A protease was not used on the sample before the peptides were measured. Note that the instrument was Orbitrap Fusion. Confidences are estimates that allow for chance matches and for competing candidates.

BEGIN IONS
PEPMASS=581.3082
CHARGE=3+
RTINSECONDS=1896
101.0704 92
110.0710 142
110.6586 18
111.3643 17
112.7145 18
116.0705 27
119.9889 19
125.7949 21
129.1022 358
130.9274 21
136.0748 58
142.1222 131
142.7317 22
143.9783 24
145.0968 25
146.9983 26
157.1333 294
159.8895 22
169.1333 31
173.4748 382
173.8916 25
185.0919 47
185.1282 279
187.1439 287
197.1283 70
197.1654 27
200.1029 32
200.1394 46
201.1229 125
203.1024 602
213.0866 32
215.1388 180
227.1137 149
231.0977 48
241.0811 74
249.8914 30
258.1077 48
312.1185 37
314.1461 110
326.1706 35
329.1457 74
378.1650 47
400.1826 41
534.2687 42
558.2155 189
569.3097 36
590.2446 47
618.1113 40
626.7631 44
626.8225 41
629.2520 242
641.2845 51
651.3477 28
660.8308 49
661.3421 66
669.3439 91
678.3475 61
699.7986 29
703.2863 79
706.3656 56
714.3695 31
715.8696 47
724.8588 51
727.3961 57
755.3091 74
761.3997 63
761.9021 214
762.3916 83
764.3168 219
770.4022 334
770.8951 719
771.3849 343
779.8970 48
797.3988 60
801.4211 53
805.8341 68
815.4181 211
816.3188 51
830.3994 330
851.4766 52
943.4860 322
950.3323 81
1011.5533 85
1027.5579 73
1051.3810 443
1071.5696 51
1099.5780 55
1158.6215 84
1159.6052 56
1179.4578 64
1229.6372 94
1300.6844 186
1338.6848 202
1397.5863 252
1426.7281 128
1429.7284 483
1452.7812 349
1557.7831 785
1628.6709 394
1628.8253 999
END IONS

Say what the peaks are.
203.1024: y2
830.3994: y8
943.4860: y9
1071.5696: y10
1158.6215: y11
1229.6372: y12
1300.6844: y13
1429.7284: y14
1557.7831: y15
1628.8253: y16
185.1282: b2
1452.7812: b14
770.4022: b15++
185.0919: y2-H2O
706.3656: y14-H2O++
761.3997: b15-H2O++
761.9021: b15-NH3++
157.1333: a2
187.1439: int LT-CO
197.1283: int LT-H2O
200.1029: int AQ
213.0866: int PD
215.1388: int LT
258.1077: int QE
329.1457: int AQE
400.1826: int AQEA
101.0704: imm(Q)

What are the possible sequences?
LAQEAASKLTRAPDSPS
Match probability: 0.99
Lower-ranked matches: nothing close

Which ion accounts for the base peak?
It is y16 at m/z 1628.8253: the last 16 residues (AQEAASKLTRAPDSPS), charge 1+.

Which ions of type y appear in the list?
y2, y8, y9, y10, y11, y12, y13, y14, y15 and y16.

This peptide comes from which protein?
Tumor necrosis factor receptor superfamily member 8 (TNFRSF8, P28908), residues 200 to 216.